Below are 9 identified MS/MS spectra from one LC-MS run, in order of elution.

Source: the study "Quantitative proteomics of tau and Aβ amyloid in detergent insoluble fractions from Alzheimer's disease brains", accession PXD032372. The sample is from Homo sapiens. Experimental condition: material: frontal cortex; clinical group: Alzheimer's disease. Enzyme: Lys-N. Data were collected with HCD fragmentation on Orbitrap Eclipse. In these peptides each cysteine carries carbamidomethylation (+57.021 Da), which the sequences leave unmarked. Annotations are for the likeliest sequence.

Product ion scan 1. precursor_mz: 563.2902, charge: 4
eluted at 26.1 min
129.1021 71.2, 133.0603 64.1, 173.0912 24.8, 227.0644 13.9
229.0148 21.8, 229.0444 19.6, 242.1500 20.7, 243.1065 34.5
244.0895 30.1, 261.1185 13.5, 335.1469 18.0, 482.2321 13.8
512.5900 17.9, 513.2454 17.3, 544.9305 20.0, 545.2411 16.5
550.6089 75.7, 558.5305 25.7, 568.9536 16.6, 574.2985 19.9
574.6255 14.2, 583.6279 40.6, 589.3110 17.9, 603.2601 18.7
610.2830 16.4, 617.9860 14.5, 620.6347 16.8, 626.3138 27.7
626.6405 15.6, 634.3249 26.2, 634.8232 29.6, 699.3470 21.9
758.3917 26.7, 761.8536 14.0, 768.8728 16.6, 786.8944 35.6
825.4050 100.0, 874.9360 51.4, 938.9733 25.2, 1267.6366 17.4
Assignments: y1 at 133.06, y2 at 261.12, b11 at 1267.64, b11^2 at 634.32, b15^3 at 512.59, b16^2 at 825.41, b16^3 at 550.61, b17^2 at 874.94, b17^3 at 583.63, b18^2 at 938.97, b18^3 at 626.31, y2-18 at 243.11, y2-17 at 244.09, internal QI at 242.15, internal PGGGNV at 482.23, b11^2 13C at 634.82
Possible sequences:
1. KCGSKDNIKHVPGGGNVQIQN - high
Intensity explained: 53%; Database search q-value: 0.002; Protein's organism: Homo sapiens

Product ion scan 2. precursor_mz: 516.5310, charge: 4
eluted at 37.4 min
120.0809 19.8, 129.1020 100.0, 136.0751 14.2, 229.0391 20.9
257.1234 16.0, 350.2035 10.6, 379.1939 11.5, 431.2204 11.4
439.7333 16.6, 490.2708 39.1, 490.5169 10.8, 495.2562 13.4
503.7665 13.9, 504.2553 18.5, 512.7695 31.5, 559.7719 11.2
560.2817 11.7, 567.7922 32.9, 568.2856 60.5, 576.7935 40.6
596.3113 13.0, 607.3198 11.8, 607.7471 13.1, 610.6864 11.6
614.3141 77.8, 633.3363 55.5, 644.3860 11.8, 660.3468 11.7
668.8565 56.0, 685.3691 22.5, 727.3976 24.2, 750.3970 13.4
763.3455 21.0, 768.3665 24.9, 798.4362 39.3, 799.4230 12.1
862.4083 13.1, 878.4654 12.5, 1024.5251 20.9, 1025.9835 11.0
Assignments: y6 at 768.37, y9 at 1024.53, y9^2 at 512.77, y10^2 at 576.79, y11^2 at 633.34, y12^2 at 668.86, b5 at 614.31, b6 at 727.40, b7 at 798.44, y2-18 at 257.12, y7-18 at 878.47, y7-18^2 at 439.73, y9-18^2 at 503.77, y9-17^2 at 504.26, y10-18^2 at 567.79, y10-17^2 at 568.29, y12-17^2 at 660.35, b5-18 at 596.31
Possible sequences:
1. KELQDLALQGAKERAHQQ - high
Intensity explained: 58%; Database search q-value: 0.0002; Protein's organism: Homo sapiens

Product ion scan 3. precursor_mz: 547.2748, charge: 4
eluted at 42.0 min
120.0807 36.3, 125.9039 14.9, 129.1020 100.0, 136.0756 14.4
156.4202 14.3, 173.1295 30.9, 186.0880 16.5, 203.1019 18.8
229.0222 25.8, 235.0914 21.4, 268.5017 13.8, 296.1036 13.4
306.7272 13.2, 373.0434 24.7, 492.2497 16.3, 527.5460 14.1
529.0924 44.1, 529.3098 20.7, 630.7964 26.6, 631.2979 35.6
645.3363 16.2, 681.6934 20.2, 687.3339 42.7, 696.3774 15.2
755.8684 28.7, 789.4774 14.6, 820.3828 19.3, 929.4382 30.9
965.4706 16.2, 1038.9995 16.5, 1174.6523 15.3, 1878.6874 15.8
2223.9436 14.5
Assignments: y9^2 at 630.80, y10^2 at 687.33, y11^2 at 755.87, y12^2 at 820.38, y14^2 at 929.44, b5-18 at 529.31, imm F at 120.08, imm Y at 136.08, y9^2 13C at 631.30
Possible sequences:
1. KTVFAEHISDECKRRFY - high
Intensity explained: 33%; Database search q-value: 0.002; Protein's organism: Homo sapiens

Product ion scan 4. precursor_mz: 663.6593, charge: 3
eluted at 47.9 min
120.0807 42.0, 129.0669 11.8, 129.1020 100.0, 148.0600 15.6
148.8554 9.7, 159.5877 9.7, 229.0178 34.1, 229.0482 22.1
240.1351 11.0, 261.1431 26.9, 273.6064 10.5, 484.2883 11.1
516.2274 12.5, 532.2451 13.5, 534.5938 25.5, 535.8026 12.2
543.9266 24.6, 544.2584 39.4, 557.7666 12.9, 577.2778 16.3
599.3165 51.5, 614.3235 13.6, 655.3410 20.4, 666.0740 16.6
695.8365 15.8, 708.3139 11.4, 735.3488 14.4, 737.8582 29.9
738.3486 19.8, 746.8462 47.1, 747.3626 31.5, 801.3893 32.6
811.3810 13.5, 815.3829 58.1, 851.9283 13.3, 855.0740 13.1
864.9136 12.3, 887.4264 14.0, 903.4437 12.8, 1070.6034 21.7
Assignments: y1 at 148.06, y2 at 261.14, y6 at 655.34, y13^2 at 695.84, b6 at 484.29, b7 at 599.32, b9 at 811.38, b16^2 at 746.85, b17^2 at 815.38, b18^2 at 864.91, y4-18^2 at 240.14, y8-18 at 903.44, b16-18^2 at 737.86, b16-17^2 at 738.35
Possible sequences:
1. KGGAAVDPDSGLEHSAHVLE - high
Intensity explained: 37%; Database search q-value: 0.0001; Protein's organism: Homo sapiens

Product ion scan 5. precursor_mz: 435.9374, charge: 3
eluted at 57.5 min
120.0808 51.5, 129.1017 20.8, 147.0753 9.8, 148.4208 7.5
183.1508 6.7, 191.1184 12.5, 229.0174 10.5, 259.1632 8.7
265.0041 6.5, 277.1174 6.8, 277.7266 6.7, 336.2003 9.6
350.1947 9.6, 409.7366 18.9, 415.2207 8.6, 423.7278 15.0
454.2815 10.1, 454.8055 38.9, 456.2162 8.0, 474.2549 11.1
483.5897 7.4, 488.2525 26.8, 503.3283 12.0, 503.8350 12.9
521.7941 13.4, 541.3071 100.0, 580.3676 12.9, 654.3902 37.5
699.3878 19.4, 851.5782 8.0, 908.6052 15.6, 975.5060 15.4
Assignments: y2 at 147.08, b8 at 851.58, b9 at 908.61, b9^2 at 454.81, b10^2 at 503.33, b12^2 at 580.37
Possible sequences:
1. KGIRAVLLGPPGAG - high
Intensity explained: 17%; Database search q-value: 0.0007; Protein's organism: Homo sapiens

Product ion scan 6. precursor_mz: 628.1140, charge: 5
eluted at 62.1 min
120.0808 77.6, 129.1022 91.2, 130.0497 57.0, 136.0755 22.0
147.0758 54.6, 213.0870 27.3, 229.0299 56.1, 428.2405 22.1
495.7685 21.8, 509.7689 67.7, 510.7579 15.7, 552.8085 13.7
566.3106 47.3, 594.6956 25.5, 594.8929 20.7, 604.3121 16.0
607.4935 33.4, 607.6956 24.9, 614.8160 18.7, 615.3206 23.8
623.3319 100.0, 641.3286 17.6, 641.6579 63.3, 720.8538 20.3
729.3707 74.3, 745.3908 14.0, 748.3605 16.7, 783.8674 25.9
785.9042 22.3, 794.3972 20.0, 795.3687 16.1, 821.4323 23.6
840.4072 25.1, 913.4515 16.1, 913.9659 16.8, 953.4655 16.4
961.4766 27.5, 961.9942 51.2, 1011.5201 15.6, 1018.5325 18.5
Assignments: y1 at 147.08, y13^2 at 783.87, y14^2 at 840.41, b7^2 at 428.24, b8 at 1018.53, b8^2 at 509.77, b9^2 at 566.31, b10^2 at 623.33, b12^2 at 729.37, b13^2 at 785.90, b14^2 at 821.43, y1-17 at 130.05, b10-17^2 at 614.82, b12-17^2 at 720.85, internal PD at 213.09, imm F at 120.08, imm Y at 136.08, b10-17^2 13C at 615.32
Possible sequences:
1. KEQERLAYINPDLALEEKNKGNECFQ - high
Intensity explained: 54%; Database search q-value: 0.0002; Protein's organism: Homo sapiens

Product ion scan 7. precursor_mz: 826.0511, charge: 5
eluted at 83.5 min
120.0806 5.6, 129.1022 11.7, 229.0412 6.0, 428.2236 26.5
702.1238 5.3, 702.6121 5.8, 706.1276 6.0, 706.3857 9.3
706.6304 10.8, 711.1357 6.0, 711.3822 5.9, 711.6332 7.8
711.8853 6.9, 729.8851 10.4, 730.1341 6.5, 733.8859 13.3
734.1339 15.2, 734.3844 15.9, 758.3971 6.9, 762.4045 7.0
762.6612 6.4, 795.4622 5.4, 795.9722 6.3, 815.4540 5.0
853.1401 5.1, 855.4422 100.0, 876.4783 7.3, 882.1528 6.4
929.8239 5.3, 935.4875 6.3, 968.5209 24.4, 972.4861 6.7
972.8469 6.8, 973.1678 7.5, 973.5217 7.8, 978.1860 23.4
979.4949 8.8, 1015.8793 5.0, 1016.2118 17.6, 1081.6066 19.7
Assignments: y6 at 758.40, y7 at 855.44, y7^2 at 428.22, y8 at 968.52, y9 at 1081.61, b14^2 at 795.46, b23^3 at 853.14, b24^3 at 882.15, b25^3 at 935.49, b26^3 at 978.19, b27^3 at 1015.88, b3-18^2 at 120.08
Possible sequences:
1. KAGQVIRIICILSHPIKNTNDANSCQIIIPQNQVNR - high
Intensity explained: 50%; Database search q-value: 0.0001; Protein's organism: Homo sapiens

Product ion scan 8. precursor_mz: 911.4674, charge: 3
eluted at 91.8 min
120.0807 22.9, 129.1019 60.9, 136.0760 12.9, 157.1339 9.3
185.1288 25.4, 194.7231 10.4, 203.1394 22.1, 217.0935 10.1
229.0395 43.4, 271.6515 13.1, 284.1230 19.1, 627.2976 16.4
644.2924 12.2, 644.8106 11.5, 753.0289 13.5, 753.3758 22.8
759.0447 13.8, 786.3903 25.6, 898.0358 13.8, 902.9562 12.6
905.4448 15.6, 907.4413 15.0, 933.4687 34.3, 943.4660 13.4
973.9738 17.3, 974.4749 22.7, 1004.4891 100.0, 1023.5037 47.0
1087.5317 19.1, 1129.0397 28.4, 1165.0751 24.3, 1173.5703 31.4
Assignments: y2 at 203.14, b7 at 786.39, b8 at 933.47, b9 at 1004.49, b18^2 at 973.97, b19^2 at 1023.50, b20^2 at 1087.53, b22^2 at 1173.57, y2-18 at 185.13, b17-18^2 at 907.44, b21-18^2 at 1129.04, b22-17^2 at 1165.08, internal PAD at 284.12, imm F at 120.08, b18^2 13C at 974.47
Possible sequences:
1. KLGNNCVFAPADVTSEKDVQTALALA - high
Intensity explained: 60%; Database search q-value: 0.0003; Protein's organism: Homo sapiens

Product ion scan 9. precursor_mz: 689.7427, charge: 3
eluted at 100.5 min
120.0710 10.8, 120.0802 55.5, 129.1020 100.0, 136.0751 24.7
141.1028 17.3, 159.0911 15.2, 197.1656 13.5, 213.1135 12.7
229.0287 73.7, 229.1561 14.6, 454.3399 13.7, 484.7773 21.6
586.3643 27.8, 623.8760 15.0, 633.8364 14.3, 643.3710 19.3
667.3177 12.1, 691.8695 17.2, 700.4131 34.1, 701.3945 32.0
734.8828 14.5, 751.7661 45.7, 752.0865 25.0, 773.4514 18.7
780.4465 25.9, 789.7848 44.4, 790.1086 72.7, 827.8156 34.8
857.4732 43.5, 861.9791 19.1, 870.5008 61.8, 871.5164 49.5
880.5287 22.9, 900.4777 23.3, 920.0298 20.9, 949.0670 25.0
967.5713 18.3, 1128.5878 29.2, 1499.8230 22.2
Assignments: y2 at 229.16, b7 at 643.37, b9 at 900.48, b11 at 1128.59, b17^2 at 870.50, b18^2 at 920.03, b3-18^2 at 141.10, b14-17^2 at 691.87, b17-17^2 at 861.98, b19-18^2 at 967.57, internal KLVL at 454.34
Possible sequences:
1. KGLGSTVQEIDLTGVKLVLP - high
Intensity explained: 22%; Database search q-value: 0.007; Protein's organism: Homo sapiens